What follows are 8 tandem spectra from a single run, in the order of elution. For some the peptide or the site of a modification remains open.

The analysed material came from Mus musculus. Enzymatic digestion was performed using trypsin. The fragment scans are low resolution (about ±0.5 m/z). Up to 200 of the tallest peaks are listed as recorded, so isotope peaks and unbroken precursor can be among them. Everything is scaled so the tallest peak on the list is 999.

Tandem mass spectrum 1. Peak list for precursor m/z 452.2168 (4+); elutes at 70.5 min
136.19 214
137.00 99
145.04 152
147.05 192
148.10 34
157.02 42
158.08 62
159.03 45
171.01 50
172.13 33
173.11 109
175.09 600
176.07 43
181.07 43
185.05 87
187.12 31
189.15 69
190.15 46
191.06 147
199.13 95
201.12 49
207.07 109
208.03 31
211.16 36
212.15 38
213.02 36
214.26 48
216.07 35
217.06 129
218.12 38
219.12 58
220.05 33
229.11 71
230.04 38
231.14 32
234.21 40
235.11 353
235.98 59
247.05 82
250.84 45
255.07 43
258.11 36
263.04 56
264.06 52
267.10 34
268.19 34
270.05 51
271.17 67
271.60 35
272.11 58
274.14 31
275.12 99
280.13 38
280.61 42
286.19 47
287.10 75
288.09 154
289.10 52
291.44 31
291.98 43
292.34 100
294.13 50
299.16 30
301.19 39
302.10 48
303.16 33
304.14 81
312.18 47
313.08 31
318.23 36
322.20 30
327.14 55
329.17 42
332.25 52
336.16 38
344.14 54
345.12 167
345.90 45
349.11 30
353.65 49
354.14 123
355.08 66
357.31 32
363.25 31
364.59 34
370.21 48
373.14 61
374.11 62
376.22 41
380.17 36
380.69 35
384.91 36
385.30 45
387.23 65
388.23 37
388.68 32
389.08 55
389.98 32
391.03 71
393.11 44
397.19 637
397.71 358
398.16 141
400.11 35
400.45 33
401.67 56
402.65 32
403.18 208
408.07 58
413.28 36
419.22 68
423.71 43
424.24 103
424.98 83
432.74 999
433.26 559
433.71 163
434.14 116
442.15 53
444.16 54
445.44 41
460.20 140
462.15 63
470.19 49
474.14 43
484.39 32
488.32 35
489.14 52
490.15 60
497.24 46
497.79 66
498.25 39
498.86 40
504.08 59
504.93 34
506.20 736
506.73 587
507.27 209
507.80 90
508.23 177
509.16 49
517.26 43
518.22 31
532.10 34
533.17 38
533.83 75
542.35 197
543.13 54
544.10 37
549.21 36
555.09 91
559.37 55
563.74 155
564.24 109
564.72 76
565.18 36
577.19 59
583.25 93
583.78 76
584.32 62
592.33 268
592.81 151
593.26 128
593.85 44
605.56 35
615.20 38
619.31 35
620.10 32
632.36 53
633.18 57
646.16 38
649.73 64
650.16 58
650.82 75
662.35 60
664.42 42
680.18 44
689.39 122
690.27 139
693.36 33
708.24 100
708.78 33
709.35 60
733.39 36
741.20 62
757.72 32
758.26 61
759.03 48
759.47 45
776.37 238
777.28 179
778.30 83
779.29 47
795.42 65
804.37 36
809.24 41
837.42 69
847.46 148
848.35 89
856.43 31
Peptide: YKTDN[+0.9840]GDFASFRVER
Assignment confidence: highly likely
Modifications: deamidation on N5
Formula: C79H116N22O27
Matched intensity: 24%
Bond coverage: 9 of 14
Observed mass: 1804.838 Da
Order taken from the database: Y1-K2, T3-N5, S10-R12
Labelled peaks:
- y(1), 175.09
- b(2)-NH3, 275.12
- b(2), 292.34
- y(2), 304.14
- y(6)^2, 397.19
- y(3), 403.18
- y(7)^2, 432.74
- y(8)^2, 506.20
- y(9)^2, 563.74
- y(10)^2, 592.33
- y(5)-NH3, 689.39
- y(6)-NH3, 776.37

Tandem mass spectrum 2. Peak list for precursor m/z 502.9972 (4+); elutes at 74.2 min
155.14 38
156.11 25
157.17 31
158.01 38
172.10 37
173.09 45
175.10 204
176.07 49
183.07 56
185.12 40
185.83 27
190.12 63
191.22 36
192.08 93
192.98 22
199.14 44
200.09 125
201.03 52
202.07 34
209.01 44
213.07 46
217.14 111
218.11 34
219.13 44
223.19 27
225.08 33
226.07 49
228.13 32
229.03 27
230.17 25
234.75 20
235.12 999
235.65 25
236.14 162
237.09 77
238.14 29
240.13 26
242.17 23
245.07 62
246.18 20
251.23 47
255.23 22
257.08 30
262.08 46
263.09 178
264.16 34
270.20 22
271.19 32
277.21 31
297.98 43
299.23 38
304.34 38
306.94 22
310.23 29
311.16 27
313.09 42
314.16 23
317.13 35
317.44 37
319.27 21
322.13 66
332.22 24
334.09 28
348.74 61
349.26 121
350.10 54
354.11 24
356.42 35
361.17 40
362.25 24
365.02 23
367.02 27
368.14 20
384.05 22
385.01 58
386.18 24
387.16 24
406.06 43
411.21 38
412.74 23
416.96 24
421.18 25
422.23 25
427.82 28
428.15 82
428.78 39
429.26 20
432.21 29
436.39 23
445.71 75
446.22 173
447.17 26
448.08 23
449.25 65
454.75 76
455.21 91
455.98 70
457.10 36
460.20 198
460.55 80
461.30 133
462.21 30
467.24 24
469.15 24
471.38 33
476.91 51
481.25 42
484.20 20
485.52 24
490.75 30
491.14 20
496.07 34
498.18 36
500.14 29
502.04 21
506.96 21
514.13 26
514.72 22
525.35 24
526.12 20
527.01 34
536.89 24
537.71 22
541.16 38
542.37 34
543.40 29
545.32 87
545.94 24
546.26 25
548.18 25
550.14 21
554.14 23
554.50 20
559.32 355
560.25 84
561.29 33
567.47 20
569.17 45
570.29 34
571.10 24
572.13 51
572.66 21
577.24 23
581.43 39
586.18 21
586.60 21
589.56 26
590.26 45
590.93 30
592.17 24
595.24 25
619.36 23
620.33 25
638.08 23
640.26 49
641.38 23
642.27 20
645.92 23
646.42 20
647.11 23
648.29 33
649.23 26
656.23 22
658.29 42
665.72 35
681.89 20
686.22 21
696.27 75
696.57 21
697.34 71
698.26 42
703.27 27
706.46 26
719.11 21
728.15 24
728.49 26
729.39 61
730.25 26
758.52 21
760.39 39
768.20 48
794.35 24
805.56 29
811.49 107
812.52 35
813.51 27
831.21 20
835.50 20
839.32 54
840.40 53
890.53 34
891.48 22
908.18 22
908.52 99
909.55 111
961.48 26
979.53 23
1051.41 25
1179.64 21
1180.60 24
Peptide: DFASC[+57.0215]HLAQAPN[+0.9840]HVVVSR
Assignment confidence: highly likely
Modifications: carbamidomethylation on C5 and deamidation on N12
Formula: C86H133N27O27S
Matched intensity: 27%
Bond coverage: 10 of 17
Observed mass: 2007.960 Da
Order taken from the database: D1-F2, C5-Q9, N12-H13, V16-S17
Labelled peaks:
- y(1), 175.10
- a(2), 235.12
- b(2), 263.09
- b(3), 334.09
- y(3), 361.17
- b(4), 421.18
- y(8)^2, 455.21
- y(4), 460.20
- y(10)-H2O^2, 545.32
- y(5), 559.32
- y(5) isotope, 560.25
- y(7), 811.49
- y(7) isotope, 812.52
- y(8), 908.52
- y(9), 979.53

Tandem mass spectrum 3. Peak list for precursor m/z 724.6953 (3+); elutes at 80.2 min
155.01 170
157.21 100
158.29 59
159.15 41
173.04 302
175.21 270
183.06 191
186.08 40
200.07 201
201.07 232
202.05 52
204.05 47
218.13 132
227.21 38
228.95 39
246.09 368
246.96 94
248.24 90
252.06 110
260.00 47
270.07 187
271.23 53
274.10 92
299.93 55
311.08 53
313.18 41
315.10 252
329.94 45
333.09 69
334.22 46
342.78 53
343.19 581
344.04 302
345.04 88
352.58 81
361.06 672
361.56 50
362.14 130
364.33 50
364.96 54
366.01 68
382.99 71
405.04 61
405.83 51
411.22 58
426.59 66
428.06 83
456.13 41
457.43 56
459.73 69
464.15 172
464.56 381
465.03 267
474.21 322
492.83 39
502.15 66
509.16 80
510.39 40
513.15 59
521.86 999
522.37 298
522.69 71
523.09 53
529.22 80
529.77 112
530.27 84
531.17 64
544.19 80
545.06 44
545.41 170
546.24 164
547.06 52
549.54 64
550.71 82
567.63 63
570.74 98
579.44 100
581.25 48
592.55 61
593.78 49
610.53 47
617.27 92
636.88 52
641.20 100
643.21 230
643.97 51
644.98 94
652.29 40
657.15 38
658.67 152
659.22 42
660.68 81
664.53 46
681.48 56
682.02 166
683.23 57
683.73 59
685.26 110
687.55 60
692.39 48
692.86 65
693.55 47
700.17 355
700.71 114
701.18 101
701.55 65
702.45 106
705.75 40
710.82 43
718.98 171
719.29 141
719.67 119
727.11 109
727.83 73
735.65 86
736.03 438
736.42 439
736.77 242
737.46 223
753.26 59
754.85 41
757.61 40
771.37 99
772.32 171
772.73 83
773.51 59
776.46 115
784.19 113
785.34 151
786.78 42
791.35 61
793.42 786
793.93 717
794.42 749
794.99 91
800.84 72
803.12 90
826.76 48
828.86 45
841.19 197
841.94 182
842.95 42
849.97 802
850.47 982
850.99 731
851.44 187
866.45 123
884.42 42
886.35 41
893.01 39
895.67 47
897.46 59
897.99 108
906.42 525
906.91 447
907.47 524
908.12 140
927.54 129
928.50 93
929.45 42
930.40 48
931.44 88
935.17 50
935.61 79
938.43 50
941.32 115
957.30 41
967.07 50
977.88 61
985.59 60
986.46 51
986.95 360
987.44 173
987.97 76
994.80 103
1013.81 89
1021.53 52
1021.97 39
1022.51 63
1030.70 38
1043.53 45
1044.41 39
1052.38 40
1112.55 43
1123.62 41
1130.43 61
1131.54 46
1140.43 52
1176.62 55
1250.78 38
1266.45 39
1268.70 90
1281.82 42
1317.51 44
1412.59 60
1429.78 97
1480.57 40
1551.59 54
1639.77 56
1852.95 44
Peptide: EAC[+57.0215]IIN[+0.9840]ANKDDRPEGLSLR
Assignment confidence: more likely than not
Alternatives: EAC[+57.0215]IINAN[+0.9840]KDDRPEGLSLR - less likely
Too few site-determining ions to place the modification firmly.
Observed mass: 2171.064 Da
Labelled peaks (top candidate):
- y(1)-H2O, 157.21
- a(2), 173.04
- y(1), 175.21
- b(2)-H2O, 183.06
- b(2), 201.07
- a(3), 333.09
- b(3)-H2O, 343.19
- b(3), 361.06
- y(8)^2, 464.56
- b(4), 474.21
- y(9)^2, 521.86
- y(5), 545.41
- y(10)^2, 579.44
- y(11)^2, 643.21
- y(18)^3, 682.02
- b(6)-NH3, 685.26
- y(12)^2, 700.17
- b(6), 702.45
- precursor-H2O^3, 718.98
- y(13)-H2O^2, 727.11
- y(13)^2, 736.03
- y(7), 771.37
- y(14)^2, 793.42
- y(15)^2, 849.97
- y(16)^2, 906.42
- y(8), 927.54
- y(8) isotope, 928.50
- y(17)^2, 986.95
- b(10), 1130.43
- b(10) isotope, 1131.54
- y(11)-NH3, 1268.70

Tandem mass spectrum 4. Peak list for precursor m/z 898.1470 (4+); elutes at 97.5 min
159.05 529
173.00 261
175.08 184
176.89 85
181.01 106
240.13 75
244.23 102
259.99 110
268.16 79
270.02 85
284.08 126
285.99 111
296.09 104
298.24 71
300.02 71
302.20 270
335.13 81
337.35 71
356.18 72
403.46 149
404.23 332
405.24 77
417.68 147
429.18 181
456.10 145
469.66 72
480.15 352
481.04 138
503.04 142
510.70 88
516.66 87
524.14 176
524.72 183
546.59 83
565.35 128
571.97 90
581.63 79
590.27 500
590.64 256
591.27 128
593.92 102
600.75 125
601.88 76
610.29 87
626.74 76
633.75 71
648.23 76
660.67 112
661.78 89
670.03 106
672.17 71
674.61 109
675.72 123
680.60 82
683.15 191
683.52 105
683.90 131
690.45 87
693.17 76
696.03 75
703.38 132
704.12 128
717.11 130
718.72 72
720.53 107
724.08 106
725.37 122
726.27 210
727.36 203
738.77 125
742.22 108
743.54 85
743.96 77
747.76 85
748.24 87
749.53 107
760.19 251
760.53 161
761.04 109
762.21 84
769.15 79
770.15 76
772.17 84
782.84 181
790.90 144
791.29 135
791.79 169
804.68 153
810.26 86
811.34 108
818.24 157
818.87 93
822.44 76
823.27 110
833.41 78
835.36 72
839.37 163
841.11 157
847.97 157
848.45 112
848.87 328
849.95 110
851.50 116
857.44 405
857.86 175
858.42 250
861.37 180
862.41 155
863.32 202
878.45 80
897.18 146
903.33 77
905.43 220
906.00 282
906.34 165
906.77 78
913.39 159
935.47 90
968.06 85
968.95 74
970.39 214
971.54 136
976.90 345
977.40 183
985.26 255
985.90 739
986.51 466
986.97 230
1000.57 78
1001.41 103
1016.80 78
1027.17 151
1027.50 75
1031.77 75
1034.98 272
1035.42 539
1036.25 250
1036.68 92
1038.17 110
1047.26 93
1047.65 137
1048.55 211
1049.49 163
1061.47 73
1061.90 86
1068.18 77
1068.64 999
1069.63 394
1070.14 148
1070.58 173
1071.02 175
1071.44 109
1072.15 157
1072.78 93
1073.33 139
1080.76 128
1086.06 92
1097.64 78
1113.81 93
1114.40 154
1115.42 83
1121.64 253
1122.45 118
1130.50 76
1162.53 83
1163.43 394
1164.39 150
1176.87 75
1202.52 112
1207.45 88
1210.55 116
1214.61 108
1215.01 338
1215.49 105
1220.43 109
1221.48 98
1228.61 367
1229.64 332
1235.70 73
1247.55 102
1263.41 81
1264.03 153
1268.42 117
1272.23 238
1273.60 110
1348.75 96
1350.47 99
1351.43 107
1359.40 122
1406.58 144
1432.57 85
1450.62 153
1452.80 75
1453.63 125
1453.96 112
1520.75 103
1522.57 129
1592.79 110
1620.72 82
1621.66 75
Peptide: YC[+57.0215]RPNGLWDGETAVC[+57.0215]DN[+0.9840]GASHC[+57.0215]PNPGISVGTAR
Assignment confidence: more likely than not
Alternatives: YC[+57.0215]RPN[+0.9840]GLWDGETAVC[+57.0215]DNGASHC[+57.0215]PNPGISVGTAR - less likely
Too few site-determining ions to place the modification firmly.
Observed mass: 3588.559 Da
Labelled peaks (top candidate):
- imm. W, 159.05
- y(1), 175.08
- a(2), 296.09
- y(4), 404.23
- y(4) isotope, 405.24
- b(3), 480.15
- b(3) isotope, 481.04
- y(6), 590.27
- b(10)^2, 610.29
- y(7), 703.38
- b(12)^2, 725.37
- b(6) or y(22)^3, 748.24
- y(16)^2, 790.90
- a(7), 833.41
- y(17)^2, 848.87
- y(9), 857.44
- b(7), 861.37
- y(18)^2, 906.00
- y(10), 971.54
- y(19)-H2O^2, 976.90
- y(19)^2, 985.90
- y(20)^2, 1035.42
- y(11), 1068.64
- y(21)^2, 1071.02
- y(22)^2, 1121.64
- b(9), 1162.53
- b(10)-NH3, 1202.52
- y(12)-H2O, 1210.55
- y(24)^2, 1215.01
- y(12), 1228.61
- y(12) isotope, 1229.64
- y(25)^2, 1272.23
- b(12)-NH3, 1432.57
- y(14), 1452.80

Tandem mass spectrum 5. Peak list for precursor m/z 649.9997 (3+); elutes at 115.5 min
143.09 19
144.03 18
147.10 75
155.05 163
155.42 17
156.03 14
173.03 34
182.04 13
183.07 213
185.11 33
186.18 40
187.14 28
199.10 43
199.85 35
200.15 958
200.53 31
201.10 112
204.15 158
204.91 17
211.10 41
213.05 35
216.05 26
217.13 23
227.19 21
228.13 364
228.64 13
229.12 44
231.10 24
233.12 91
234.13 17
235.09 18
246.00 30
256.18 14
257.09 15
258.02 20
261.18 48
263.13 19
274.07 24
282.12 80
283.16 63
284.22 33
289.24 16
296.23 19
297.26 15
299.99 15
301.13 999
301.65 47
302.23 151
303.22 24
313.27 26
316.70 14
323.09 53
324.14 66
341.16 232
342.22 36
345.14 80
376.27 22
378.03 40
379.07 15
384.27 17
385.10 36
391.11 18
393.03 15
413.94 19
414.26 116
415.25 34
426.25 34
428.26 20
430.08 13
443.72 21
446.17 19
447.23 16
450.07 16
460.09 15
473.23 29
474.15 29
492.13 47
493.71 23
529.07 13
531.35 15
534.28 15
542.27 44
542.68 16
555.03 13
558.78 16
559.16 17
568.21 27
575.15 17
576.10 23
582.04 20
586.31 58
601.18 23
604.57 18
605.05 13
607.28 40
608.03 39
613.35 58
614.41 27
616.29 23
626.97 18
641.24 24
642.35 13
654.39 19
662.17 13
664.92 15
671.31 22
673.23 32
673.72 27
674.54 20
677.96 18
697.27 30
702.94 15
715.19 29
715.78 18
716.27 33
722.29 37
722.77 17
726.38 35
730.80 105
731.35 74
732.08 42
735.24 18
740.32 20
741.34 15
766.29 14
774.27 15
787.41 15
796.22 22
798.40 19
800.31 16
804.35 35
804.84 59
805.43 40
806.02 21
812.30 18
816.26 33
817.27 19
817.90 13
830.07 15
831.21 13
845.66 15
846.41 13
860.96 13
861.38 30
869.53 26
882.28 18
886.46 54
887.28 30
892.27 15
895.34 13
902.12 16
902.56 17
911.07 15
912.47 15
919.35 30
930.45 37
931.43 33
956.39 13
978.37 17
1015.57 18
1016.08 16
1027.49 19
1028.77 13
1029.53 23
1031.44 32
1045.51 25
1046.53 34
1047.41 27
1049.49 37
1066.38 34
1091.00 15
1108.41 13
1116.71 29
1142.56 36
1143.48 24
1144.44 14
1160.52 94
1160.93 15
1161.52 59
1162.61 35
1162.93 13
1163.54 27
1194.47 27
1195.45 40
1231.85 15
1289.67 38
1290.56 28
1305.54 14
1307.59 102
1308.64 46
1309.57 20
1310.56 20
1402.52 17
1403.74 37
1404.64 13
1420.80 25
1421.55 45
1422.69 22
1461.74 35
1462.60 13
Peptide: NLLFNDN[+0.9840]TEC[+57.0215]LAKIPGK
Assignment confidence: about even
Alternatives: NLLFN[+0.9840]DNTEC[+57.0215]LAKIPGK - about even
Too few site-determining ions to place the modification firmly.
Observed mass: 1946.977 Da
Labelled peaks (top candidate):
- y(1), 147.10
- a(2), 200.15
- y(2), 204.15
- b(2)-NH3, 211.10
- b(2), 228.13
- y(3), 301.13
- b(3)-NH3, 324.14
- b(3), 341.16
- y(4), 414.26
- y(4) isotope, 415.25
- y(5), 542.27
- y(6), 613.35
- y(6) isotope, 614.41
- y(11)^2, 616.29
- y(7), 726.38
- y(13)^2, 730.80
- y(8), 886.46
- y(8) isotope, 887.28
- a(11), 1307.59

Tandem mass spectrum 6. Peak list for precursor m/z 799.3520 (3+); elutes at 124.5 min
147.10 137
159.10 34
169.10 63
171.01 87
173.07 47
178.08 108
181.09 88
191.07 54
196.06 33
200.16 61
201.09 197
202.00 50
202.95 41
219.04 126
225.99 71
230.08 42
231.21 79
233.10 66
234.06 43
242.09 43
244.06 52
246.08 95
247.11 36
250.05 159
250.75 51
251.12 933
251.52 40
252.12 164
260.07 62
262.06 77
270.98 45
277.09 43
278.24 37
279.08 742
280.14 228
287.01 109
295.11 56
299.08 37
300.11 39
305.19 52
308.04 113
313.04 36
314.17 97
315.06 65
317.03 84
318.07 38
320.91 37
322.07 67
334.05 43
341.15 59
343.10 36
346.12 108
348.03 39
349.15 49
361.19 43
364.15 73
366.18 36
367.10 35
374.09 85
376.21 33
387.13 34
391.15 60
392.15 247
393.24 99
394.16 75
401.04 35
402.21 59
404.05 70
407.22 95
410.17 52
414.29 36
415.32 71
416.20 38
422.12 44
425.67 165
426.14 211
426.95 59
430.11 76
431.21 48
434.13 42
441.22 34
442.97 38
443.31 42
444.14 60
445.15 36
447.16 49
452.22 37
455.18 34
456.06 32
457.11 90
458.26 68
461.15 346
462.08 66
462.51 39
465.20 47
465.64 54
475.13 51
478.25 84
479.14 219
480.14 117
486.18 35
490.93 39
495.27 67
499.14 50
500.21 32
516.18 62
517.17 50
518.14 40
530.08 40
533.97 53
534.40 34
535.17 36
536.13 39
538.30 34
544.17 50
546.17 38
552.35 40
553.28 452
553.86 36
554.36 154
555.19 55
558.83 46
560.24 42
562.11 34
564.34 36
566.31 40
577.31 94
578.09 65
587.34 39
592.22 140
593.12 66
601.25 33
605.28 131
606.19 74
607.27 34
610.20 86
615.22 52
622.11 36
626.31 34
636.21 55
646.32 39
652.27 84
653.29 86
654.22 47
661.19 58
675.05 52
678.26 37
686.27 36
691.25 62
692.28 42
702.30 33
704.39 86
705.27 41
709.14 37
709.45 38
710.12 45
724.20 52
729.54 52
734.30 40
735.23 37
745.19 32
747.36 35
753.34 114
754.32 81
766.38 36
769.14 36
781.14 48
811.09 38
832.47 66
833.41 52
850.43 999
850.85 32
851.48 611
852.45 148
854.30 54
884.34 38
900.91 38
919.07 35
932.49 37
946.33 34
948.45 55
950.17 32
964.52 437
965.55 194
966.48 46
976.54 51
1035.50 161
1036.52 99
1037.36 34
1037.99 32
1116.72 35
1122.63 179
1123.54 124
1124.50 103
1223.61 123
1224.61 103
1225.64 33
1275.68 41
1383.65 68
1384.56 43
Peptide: N[+0.9840]YLSMVGSC[+57.0215]C[+57.0215]TSANPTVC[+57.0215]FVK
Assignment confidence: highly likely
Modifications: deamidation on N1, carbamidomethylation on C9, carbamidomethylation on C10 and carbamidomethylation on C18
Formula: C100H158N26O34S4
Matched intensity: 40%
Bond coverage: 17 of 20
Observed mass: 2395.034 Da
Order taken from the database: N1-Y2, V6-G7, S8-C9
Labelled peaks:
- y(1), 147.10
- y(2), 246.08
- a(2), 251.12
- b(2), 279.08
- a(3), 364.15
- b(3)-H2O, 374.09
- b(3), 392.15
- y(3), 393.24
- y(7)^2, 425.67
- b(4)-H2O, 461.15
- b(4)-H2O isotope, 462.08
- b(4), 479.14
- y(4), 553.28
- b(5)-H2O, 592.22
- b(5)-H2O isotope, 593.12
- b(5), 610.20
- y(5), 652.27
- y(6), 753.34
- b(7), 766.38
- y(7), 850.43
- y(8), 964.52
- y(8) isotope, 965.55
- y(9), 1035.50
- y(9) isotope, 1036.52
- y(10), 1122.63
- y(10) isotope, 1123.54
- y(11), 1223.61
- y(11) isotope, 1224.61
- y(12), 1383.65
- y(12) isotope, 1384.56

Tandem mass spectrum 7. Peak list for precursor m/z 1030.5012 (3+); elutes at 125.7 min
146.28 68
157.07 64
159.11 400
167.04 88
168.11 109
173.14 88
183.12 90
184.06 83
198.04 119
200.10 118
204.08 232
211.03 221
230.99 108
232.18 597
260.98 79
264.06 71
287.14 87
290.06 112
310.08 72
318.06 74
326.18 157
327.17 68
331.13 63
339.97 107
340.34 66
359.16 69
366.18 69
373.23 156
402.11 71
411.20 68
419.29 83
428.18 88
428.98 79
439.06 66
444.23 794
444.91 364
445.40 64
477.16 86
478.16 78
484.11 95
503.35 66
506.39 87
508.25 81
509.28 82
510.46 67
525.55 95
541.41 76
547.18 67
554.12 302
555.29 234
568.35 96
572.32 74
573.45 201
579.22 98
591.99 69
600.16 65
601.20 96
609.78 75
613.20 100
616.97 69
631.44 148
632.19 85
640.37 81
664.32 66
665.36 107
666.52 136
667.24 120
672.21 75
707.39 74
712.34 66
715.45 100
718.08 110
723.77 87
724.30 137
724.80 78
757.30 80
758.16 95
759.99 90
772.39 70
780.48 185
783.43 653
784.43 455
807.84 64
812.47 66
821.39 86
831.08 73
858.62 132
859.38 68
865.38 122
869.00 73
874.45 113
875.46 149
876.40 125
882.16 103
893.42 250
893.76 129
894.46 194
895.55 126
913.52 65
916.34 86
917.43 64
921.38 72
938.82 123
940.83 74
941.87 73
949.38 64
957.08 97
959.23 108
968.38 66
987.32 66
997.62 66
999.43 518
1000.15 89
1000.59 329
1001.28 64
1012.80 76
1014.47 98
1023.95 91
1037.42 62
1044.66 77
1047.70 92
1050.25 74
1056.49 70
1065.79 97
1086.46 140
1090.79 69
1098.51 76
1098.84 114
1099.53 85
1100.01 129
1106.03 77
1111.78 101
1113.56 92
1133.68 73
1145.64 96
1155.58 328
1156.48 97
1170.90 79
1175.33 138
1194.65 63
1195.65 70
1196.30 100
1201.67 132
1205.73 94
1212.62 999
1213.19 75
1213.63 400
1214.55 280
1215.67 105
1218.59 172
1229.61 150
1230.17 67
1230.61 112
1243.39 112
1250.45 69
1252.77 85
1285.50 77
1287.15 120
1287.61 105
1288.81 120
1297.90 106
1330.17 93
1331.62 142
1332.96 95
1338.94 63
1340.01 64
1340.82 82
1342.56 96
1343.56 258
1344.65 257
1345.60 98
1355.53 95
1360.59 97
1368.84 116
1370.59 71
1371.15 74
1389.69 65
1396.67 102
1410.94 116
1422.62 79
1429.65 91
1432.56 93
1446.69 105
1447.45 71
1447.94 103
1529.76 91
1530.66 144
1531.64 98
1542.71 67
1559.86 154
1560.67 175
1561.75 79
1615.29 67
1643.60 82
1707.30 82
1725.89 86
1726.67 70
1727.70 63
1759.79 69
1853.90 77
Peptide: unknown
Observed mass: 3088.482 Da

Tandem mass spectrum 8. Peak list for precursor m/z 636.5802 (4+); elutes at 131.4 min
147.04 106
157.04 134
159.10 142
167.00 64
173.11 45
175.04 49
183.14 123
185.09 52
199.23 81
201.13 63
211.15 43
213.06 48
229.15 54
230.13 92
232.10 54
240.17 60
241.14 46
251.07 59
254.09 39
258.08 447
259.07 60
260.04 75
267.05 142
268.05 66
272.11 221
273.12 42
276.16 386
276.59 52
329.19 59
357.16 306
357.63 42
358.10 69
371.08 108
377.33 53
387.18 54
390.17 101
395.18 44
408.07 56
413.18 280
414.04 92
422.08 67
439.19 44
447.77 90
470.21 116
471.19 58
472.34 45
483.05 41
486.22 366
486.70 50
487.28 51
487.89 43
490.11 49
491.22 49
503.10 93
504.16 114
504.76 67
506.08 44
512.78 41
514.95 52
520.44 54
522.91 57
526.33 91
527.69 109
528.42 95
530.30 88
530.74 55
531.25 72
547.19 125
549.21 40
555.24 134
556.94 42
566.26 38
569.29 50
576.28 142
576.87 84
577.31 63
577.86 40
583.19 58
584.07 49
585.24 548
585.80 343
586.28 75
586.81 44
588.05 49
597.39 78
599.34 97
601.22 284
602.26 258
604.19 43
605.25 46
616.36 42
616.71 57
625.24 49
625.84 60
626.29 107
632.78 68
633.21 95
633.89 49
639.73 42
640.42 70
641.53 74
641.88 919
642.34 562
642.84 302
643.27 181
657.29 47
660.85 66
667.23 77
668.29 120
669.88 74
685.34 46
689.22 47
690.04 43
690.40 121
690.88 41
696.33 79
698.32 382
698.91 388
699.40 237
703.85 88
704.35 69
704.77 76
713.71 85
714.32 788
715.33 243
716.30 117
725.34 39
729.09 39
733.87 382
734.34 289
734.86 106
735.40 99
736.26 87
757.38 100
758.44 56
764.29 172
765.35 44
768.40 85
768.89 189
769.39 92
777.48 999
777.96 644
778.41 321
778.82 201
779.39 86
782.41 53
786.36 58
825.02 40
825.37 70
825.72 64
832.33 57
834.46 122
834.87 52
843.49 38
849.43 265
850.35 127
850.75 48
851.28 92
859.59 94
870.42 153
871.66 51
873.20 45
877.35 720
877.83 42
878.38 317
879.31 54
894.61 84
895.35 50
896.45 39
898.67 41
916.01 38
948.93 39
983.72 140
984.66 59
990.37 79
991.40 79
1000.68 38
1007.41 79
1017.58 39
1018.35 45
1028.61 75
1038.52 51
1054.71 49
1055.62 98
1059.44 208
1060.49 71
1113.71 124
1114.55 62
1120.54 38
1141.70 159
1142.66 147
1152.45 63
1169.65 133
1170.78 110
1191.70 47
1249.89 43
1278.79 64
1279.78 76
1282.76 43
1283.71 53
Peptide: LPC[+57.0215]VEDYLSAILN[+0.9840]RVC[+57.0215]LLHEK
Assignment confidence: about even
Alternatives: LPC[+57.0215]VEDYLSAILNR[+0.9840]VC[+57.0215]LLHEK - less likely
Too few site-determining ions to place the modification firmly.
Observed mass: 2542.292 Da
Labelled peaks (top candidate):
- y(1), 147.04
- a(2), 183.14
- b(2), 211.15
- y(2), 276.16
- b(3), 371.08
- y(3), 413.18
- y(3) isotope, 414.04
- b(4), 470.21
- y(4), 526.33
- y(9)^2, 585.24
- b(5), 599.34
- y(10)^2, 641.88
- y(11)^2, 698.32
- b(6), 714.32
- b(6) isotope, 715.33
- y(12)^2, 733.87
- y(13)^2, 777.48
- y(14)^2, 834.46
- b(7), 877.35
- b(8), 990.37
- b(9)-H2O, 1059.44
- b(9)-H2O isotope, 1060.49
- y(9), 1169.65
- y(9) isotope, 1170.78
- y(10), 1282.76